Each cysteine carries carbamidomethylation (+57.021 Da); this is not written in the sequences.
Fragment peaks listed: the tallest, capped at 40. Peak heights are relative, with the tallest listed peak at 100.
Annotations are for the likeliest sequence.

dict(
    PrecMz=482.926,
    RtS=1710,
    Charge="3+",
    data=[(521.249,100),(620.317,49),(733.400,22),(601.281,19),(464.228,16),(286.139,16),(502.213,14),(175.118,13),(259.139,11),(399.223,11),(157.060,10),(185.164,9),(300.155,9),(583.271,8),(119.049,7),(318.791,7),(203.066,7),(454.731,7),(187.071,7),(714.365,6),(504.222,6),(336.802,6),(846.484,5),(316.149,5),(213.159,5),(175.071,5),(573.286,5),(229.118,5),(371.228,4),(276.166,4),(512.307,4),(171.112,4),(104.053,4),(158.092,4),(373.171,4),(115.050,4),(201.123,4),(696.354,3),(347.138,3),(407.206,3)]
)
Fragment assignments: 175.118 y1, 276.166 y2, 407.206 y3, 464.228 y4, 521.249 y5, 620.317 y6, 733.400 y7, 846.484 y8, 203.066 b2, 316.149 b3, 373.171 b4, 502.213 b5, 601.281 b6, 714.365 b7, 158.092 y1-NH3, 259.139 y2-NH3, 504.222 y5-NH3, 583.271 b6-H2O, 696.354 b7-H2O, 175.071 a2, 573.286 a6, 115.050 internal-GG, 171.112 internal-IG, 185.164 internal-VI-CO, 187.071 internal-GE, 201.123 internal-DI-CO, 213.159 internal-VI, 229.118 internal-DI, 286.139 internal-DIG, 300.155 internal-IGE, 347.138 internal-GGMT, 399.223 internal-IGEV, 104.053 Imm-M
Ranking:
#1 SDIGEVILVGGMTR [99%]
Modified residues: none; Molecular formula: C61H107N17O21S; Explained intensity: 90%; Cleavages seen: 12 of 13; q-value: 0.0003; Source protein: Stress-70 protein, mitochondrial (Hspa9, P38647); Protein positions: 378-391; Stretches of unproven order: S1-D2

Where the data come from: The specimen is from Mus musculus. Sample conditions: genotype: wild type; treatment: IgG control pull-down. Enzymatic digestion was performed using trypsin. Fragment spectra were generated by HCD and measured on Q Exactive.